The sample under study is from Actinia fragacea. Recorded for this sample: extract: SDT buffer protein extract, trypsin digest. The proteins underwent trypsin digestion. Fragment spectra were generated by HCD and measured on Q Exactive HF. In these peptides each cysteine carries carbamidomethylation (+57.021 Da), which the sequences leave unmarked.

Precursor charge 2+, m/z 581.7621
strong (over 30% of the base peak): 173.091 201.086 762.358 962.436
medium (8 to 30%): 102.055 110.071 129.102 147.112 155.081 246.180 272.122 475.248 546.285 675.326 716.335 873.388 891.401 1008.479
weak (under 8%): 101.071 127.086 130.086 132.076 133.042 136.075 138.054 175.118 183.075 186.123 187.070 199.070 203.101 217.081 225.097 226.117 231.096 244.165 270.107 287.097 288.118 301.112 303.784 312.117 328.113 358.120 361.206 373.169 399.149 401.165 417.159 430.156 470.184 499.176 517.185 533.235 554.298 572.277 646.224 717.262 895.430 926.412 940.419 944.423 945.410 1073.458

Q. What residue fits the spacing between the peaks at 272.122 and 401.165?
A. It works out to 129.043, which fits glutamate (E) (residue mass 129.043).

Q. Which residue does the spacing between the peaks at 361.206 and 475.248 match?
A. Spacing 114.042 -> asparagine (N), residue mass 114.043.

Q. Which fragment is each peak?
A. 102.055 immonium E, 129.102 y1-H2O, 130.086 y1-NH3, 147.112 y1, 173.091 a2, 183.075 b2-H2O, 199.070 ES-H2O internal, 201.086 b2, 217.081 ES internal, 246.180 y2, 270.107 AES-H2O internal, 272.122 b3, 288.118 AES internal, 301.112 AND internal, 361.206 y3, 373.169 y7-NH3++, 401.165 b4, 417.159 EAES internal, 430.156 EAND internal, 470.184 b5-H2O, 475.248 y4, 546.285 y5, 675.326 y6, 762.358 y7, 873.388 y8-H2O, 891.401 y8, 944.423 y9-H2O, 945.410 y9-NH3, 962.436 y9

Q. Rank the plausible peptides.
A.
- AEAESEANDVK - very strong, 99%